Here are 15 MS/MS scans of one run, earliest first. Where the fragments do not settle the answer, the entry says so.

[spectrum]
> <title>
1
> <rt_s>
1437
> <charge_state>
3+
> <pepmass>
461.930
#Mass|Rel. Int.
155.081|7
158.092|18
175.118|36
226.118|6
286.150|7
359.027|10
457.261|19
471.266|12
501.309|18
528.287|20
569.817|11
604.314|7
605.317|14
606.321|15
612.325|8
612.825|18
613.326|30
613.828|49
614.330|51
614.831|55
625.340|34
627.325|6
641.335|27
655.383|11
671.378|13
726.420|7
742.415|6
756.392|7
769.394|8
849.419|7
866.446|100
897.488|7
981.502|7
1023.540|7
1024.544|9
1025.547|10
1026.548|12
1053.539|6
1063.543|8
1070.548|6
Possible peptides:
1. (tmtpro)-GRPGAP(ox)GPAGAR, probability 65%
Precursor neutral mass: 1382.768 Da
Explained peaks: PG internal (155.081) | y1-NH3 (158.092) | y1 (175.118) | PGA internal (226.118) | y3-NH3 (286.150) | b7++ (457.261) | y5 (471.266) | b2-NH3 (501.309) | y6 (528.287) | b10++ (569.817) | y7 (641.335) | b4-NH3 (655.383) | b5-NH3 (726.420) | y9 (769.394) | y10-NH3 (849.419) | y10 (866.446)

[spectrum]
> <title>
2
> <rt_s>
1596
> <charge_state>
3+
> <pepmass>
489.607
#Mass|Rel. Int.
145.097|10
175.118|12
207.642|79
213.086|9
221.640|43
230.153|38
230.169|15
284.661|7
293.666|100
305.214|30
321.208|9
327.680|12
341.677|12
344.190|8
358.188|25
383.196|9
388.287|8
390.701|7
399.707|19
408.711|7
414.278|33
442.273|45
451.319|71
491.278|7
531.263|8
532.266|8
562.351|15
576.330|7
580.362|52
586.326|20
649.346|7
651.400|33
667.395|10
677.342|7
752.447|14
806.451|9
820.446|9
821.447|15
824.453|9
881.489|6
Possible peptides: no reliable match
Precursor neutral mass: 1465.799 Da

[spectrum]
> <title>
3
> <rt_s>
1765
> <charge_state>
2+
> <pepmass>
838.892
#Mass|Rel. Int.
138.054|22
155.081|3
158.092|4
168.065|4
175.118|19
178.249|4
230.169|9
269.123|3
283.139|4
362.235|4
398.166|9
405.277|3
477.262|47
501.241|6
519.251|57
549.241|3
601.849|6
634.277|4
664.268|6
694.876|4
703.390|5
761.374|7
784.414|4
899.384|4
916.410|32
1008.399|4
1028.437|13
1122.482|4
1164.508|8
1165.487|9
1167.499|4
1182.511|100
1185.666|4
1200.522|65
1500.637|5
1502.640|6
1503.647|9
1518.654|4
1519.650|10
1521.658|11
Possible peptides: unknown
Precursor neutral mass: 1675.769 Da

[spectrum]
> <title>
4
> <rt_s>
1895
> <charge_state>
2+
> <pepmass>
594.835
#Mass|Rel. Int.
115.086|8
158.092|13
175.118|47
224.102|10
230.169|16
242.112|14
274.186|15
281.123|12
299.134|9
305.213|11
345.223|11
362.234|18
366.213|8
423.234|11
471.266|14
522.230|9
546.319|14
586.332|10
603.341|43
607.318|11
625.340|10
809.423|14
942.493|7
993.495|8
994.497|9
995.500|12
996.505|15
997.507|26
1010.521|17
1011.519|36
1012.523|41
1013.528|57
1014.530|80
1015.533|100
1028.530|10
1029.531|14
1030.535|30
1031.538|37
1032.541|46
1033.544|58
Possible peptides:
1. (tmtpro)-GPSGP(ox)QGIR, probability 70%
Precursor neutral mass: 1187.655 Da
Explained peaks: y1-NH3 (158.092) | y1 (175.118) | cleaved tag (305.213) | y3 (345.223) | b1 (362.234) | b3 (546.319) | y5 (586.332) | b4 (603.341) | y8-H2O (809.423)

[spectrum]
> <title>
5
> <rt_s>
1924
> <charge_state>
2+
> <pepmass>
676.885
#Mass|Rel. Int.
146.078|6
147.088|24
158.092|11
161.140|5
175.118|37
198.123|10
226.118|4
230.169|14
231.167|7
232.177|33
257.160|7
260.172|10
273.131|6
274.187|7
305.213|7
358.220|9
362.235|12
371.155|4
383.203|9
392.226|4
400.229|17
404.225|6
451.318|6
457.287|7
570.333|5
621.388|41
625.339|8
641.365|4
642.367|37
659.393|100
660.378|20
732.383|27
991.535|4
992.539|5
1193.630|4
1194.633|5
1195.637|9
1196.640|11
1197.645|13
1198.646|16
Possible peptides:
1. (tmtpro)-GPTGDP(ox)GK(tmtpro), probability 30%
Precursor neutral mass: 1351.755 Da
Explained peaks: cleaved tag (305.213) | b1 (362.235) | y1 (451.318) | y3 (621.388) | b5 (732.383) | y7 (991.535) | y7 13C (992.539)

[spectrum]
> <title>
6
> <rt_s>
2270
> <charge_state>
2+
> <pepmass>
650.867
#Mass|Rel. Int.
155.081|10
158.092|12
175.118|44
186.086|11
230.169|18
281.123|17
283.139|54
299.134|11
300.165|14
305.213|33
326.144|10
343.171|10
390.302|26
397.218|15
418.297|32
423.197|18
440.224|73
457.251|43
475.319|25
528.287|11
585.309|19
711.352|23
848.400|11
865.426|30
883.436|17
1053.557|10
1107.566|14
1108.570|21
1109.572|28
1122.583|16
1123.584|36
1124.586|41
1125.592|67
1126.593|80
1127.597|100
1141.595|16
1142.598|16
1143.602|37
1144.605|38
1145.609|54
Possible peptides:
1. (tmtpro)-LGP(ox)QGAPGQR, probability 70%
Precursor neutral mass: 1299.719 Da
Explained peaks: y1-NH3 (158.092) | y1 (175.118) | PGQ internal (283.139) | GP(ox)Q internal (299.134) | cleaved tag (305.213) | y3-NH3 (343.171) | a1 (390.302) | b1 (418.297) | y4-NH3 (440.224) | y4 (457.251) | b2 (475.319) | y5 (528.287) | y6 (585.309) | y9 (883.436)

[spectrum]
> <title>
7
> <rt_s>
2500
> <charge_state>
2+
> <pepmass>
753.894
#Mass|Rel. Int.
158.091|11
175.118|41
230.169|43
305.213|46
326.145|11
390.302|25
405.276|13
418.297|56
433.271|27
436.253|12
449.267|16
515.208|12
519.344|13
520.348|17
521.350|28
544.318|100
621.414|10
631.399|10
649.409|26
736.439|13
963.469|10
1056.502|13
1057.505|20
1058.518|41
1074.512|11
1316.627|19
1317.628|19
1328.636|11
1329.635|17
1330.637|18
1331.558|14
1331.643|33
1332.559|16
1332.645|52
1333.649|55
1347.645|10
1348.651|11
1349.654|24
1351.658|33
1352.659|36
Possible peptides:
1. (tmtpro)-QP(ox)SSQDALQGR, probability 35%
Precursor neutral mass: 1505.773 Da
Explained peaks: y1-NH3 (158.091) | y1 (175.118) | cleaved tag (305.213) | a1 (405.276) | b1 (433.271) | y5 (544.318) | b6 (963.469) | y10-H2O (1056.502) | y10 (1074.512)

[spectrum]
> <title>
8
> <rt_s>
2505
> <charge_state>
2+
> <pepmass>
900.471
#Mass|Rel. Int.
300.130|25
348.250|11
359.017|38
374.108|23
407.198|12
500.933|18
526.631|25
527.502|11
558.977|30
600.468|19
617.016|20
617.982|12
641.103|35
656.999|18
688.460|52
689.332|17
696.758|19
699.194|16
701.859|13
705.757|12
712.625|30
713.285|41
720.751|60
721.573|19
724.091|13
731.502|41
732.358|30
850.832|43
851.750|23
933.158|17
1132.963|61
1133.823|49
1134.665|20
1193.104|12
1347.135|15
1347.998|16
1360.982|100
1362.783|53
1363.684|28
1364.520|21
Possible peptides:
1. (tmtpro)-MFGGPGTASRPSSSR isolated at M+1, probability 60%
Precursor neutral mass: 1798.927 Da (M+1 peak)
Explained peaks: b11 (1363.684)

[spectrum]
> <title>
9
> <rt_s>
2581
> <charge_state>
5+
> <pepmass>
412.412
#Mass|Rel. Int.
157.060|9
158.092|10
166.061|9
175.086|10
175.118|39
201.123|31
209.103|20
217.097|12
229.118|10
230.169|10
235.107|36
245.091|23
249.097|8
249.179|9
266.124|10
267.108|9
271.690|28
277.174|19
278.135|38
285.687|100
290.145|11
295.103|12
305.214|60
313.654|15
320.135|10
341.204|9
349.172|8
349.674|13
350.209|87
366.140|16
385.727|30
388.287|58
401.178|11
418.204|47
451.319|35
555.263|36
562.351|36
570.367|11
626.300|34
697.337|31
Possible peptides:
1. (tmtpro)-KHEAFESDLAAHQDR, probability 75%
2. K(tmtpro)HEAFESDLAAHQDR, probability 20%
The fragments leave the site open.
Precursor neutral mass: 2057.024 Da
Explained peaks, assuming the first: y1-NH3 (158.092) | y1 (175.118) | DL-CO internal (201.123) | AH internal (209.103) | DL internal (229.118) | HE-H2O internal (249.097) | HQ internal (266.124) | HE internal (267.108) | b2-NH3++ (277.174) | y4++ (278.135) | b2++ (285.687) | y2 (290.145) | cleaved tag (305.214) | y5++ (313.654) | b3-H2O++ (341.204) | y6++ (349.172) | b3++ (350.209) | b4++ (385.727) | y3-NH3 (401.178) | y3 (418.204) | y4 (555.263) | b2 (570.367) | y5 (626.300) | y6 (697.337)

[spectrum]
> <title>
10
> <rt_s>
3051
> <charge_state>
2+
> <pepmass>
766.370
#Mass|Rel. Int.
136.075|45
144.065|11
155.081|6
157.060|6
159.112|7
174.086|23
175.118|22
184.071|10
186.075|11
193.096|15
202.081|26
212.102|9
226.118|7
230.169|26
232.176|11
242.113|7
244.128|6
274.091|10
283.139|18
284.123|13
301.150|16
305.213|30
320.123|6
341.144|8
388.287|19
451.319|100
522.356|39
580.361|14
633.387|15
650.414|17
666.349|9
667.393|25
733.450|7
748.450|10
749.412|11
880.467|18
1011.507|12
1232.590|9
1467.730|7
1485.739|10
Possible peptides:
1. NSVGYMDDQAK(tmtpro), probability 99%
Formula: C58[13C]7H103N15[15N]2O23S
Backbone bonds with an ion: 7 of 10
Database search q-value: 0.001
Precursor neutral mass: 1530.725 Da
Order taken from the database: N1-S2, G4-Y5
Explained peaks: Y immonium (136.075) | a2 (174.086) | b2-H2O (184.071) | b2 (202.081) | SVG-H2O internal (226.118) | SVG internal (244.128) | b3-H2O (283.139) | b3-NH3 (284.123) | b3 (301.150) | cleaved tag (305.213) | b4-NH3 (341.144) | y1 (451.319) | y2 (522.356) | y3-NH3 (633.387) | y3 (650.414) | y5 (880.467) | y6 (1011.507)

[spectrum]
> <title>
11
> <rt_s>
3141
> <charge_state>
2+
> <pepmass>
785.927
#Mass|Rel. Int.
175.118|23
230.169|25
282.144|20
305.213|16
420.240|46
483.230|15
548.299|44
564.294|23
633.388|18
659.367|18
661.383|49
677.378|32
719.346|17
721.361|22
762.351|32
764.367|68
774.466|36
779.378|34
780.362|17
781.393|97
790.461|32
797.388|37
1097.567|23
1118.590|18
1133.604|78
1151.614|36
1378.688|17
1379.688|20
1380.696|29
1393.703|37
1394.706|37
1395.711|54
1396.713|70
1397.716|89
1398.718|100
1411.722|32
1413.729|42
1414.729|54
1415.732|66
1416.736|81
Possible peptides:
1. (tmtpro)-DQLLP(ox)PSPNNR, probability 35%
2. (tmtpro)-DQLLPP(ox)SPNNR, probability 35%
The fragments leave the site open.
Precursor neutral mass: 1569.839 Da
Explained peaks, assuming the first: y1 (175.118) | PSP internal (282.144) | cleaved tag (305.213) | b1 (420.240) | y4-NH3 (483.230) | b2 (548.299) | a3 (633.388) | b3 (661.383) | b4 (774.466) | y7-H2O (779.378) | y7-NH3 (780.362) | y7 (797.388) | y10-H2O (1133.604) | y10 (1151.614)

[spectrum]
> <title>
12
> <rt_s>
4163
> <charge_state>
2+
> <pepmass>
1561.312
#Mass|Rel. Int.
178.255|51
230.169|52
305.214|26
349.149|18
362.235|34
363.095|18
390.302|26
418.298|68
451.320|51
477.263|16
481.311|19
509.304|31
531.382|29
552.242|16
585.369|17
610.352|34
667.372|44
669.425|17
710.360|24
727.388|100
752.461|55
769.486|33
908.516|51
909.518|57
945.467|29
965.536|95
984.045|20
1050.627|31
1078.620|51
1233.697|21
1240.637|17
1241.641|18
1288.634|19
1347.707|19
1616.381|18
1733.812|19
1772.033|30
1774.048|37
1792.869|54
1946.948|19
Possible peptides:
1. (tmtpro)-GFTGLQGLPGPPGPNGEQGSAGIPGPFGPR isolated at M+1, probability 85%
Formula: C134[13C]7H215N37[15N]2O41
Backbone bonds with an ion: 9 of 29
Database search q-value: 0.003
Precursor neutral mass: 3120.609 Da (M+1 peak)
Order taken from the database: L5-Q6, P9-E17, Q18-I23, P24-R30
Explained peaks: cleaved tag (305.214) | b1 (362.235) | a2 (481.311) | b2 (509.304) | PGPNGE internal (552.242) | b3 (610.352) | b4 (667.372) | y7-NH3 (710.360) | y7 (727.388) | b6 (908.516) | b6 13C (909.518) | b7 (965.536) | a8 (1050.627) | b8 (1078.620) | y13 (1240.637) | y13 13C (1241.641)

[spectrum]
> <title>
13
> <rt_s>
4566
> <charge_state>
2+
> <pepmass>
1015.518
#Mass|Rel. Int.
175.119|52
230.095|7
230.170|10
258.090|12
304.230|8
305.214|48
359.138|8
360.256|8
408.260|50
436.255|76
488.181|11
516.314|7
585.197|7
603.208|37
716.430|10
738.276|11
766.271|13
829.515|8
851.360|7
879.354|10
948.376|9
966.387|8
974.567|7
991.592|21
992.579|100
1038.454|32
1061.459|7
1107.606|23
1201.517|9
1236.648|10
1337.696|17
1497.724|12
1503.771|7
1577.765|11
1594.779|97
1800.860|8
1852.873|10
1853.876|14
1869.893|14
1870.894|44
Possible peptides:
1. (tmtpro)-MPC(cam)TEDYLSLILN(deam)R, probability 98%
Formula: C82[13C]7H145N19[15N]2O28S2
Backbone bonds with an ion: 10 of 13
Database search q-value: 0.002
Precursor neutral mass: 2029.021 Da
Order taken from the database: S9-L10, I11-N13
Explained peaks: y1 (175.119) | PC(cam)-CO internal (230.095) | PC(cam) internal (258.090) | cleaved tag (305.214) | PC(cam)T internal (359.138) | a1 (408.260) | b1 (436.255) | PC(cam)TE internal (488.181) | y4 (516.314) | PC(cam)TED internal (603.208) | y6 (716.430) | PC(cam)TEDY internal (766.271) | y7 (829.515) | y8-H2O (974.567) | y8 (992.579) | b6 (1038.454) | y9 (1107.606) | b7 (1201.517) | y10 (1236.648) | y11 (1337.696) | y12 (1497.724) | y13 (1594.779)

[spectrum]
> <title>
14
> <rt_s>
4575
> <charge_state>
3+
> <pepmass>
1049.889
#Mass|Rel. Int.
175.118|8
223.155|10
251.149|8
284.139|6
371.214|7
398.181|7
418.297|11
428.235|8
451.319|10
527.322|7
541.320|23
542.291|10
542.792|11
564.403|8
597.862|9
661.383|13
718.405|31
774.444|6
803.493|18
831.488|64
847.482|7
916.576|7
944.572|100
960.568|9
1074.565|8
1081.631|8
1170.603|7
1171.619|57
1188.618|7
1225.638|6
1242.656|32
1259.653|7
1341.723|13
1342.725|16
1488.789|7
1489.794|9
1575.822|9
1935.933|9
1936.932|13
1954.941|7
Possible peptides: no confident match
Precursor neutral mass: 3146.645 Da

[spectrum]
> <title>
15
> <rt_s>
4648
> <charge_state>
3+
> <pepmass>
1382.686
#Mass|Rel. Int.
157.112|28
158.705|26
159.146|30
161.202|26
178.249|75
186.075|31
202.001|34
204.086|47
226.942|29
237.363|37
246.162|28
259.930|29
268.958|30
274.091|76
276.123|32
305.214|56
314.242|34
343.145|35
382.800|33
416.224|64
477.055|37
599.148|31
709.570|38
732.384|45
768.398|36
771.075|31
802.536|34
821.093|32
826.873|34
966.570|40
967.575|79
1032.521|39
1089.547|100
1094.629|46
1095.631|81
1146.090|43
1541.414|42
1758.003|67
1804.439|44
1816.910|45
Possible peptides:
1. (tmtpro)-LMSSNSTDLPLNIEC(cam)FM(ox)N(deam)DK(tmtpro)DVSGK(tmtpro)MNR, probability 25%
2. (tmtpro)-LM(ox)SSNSTDLPLNIEC(cam)FMNDK(tmtpro)DVSGK(tmtpro)MNR isolated at M+1, probability 10%
3. (tmtpro)-LMSSNSTDLPLN(deam)IEC(cam)FM(ox)NDK(tmtpro)DVSGK(tmtpro)MNR, probability 10%
4. (tmtpro)-LMSSNSTDLPLNIEC(cam)FM(ox)NDK(tmtpro)DVSGK(tmtpro)MNR isolated at M+1, probability 5%
Precursor neutral mass: 4145.036 Da
Explained peaks, assuming the first: cleaved tag (305.214) | y7 (1095.631) | y10 (1758.003)

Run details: This one is from Homo sapiens. Sample details: strain: IMR-90; material: lung fibroblast culture supernatant (secretome); method: TMT multiplexed, Orbitrap Fusion Lumos; extract: tryptic peptides. Proteins were digested with trypsin.